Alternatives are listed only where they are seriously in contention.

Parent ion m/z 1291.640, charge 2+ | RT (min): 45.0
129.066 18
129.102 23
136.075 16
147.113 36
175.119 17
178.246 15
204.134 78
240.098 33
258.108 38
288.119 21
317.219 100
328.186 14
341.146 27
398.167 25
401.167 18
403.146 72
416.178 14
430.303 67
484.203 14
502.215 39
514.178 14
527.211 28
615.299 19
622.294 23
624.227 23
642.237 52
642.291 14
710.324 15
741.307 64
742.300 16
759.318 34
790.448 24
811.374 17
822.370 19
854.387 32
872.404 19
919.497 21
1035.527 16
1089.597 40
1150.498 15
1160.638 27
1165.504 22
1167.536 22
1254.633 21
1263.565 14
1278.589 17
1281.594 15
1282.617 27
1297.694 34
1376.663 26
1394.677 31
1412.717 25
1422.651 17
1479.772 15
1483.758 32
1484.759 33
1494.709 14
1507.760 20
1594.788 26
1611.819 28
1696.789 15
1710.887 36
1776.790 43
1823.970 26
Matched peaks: 147.113 y1, 204.134 y2, 317.219 y3, 430.303 y4, 790.448 y7, 919.497 y8, 1089.597 y10, 1160.638 y11, 1297.694 y12, 1412.717 y13, 1483.758 y14, 1611.819 y15, 1710.887 y16, 1823.970 y17, 258.108 b2, 416.178 b4, 759.318 b7, 872.404 b8, 1422.651 b13, 129.102 y1-H2O, 1594.788 y15-NH3, 240.098 b2-H2O, 341.146 b3-H2O, 398.167 b4-H2O, 527.211 b5-H2O, 642.237 b6-H2O, 741.307 b7-H2O, 854.387 b8-H2O, 129.066 int. AG, 288.119 int. TGE, 328.186 int. DVI, 401.167 int. GEDV, 403.146 int. TGED, 1484.759 y14 isotope
Peptide: EQTGEDVIVQADHAGLEC(cam)SIILGK
P(correct): 99%
Modified residues: carbamidomethylation on C18
Formula: C109H180N30O40S
Intensity explained: 67%
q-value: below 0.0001
Order not fixed by the main ion series: E1-Q2, T3-G4, E5-V7, G15-L16, C18-I20

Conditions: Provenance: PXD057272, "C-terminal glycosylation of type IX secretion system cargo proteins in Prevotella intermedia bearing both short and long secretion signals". Organism: Prevotella intermedia ATCC 25611 = DSM 20706. Sample conditions: strain: ATCC 25611; medium: brain-heart infusion and tryptic soy broth with hemin, vitamin K and cysteine; time: 24 h growth. Proteins were subjected to digestion with trypsin. The instrument in this experiment was Orbitrap Fusion Lumos.